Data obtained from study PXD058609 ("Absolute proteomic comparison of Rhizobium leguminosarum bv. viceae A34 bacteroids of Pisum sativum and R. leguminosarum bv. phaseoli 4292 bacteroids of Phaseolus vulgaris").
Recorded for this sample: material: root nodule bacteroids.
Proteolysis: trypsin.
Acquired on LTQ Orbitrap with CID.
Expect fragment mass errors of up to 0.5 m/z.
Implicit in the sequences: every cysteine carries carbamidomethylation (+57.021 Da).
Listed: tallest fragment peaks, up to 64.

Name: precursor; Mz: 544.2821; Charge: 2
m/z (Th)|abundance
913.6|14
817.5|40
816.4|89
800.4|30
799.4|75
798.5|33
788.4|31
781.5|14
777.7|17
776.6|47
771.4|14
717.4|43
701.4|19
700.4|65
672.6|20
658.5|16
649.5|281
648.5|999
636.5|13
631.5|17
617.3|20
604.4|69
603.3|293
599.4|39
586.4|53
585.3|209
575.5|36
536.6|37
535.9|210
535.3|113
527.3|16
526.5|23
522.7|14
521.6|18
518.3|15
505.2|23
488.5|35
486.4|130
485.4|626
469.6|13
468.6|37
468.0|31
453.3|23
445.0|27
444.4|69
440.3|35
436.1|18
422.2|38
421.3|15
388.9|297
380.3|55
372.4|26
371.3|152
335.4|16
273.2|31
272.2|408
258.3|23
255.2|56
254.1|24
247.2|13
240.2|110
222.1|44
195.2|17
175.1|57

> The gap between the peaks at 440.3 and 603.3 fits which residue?
That is a gap of 163.0, so it matches tyrosine (Y) (residue mass 163.1).

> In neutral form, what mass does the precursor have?
Neutral mass: 1086.550 Da; formula: (m/z − 1.00728) × 2.

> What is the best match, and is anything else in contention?
[-17.0265]-QAEKYNVPR [secure]

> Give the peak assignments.
y1	175.1
y2-H2O	254.1
y2-NH3	255.2
y2	272.2
y3	371.3
y3 13C	372.4
y6^2	388.9
b4-H2O	422.2
b4	440.3
y7^2	453.3
y4	485.4
y4 13C	486.4
precursor-H2O^2	535.3
b5-H2O	585.3
b5	603.3
b5 13C	604.4
y5	648.5
y5 13C	649.5
b6-NH3	700.4
b6-NH3 13C	701.4
b6	717.4
y6	776.6
y6 13C	777.7
a7	788.4
b7-H2O	798.5
b7-NH3	799.4
b7-NH3 13C	800.4
b7	816.4
b7 13C	817.5
b8	913.6

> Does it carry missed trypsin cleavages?
1 (after K4).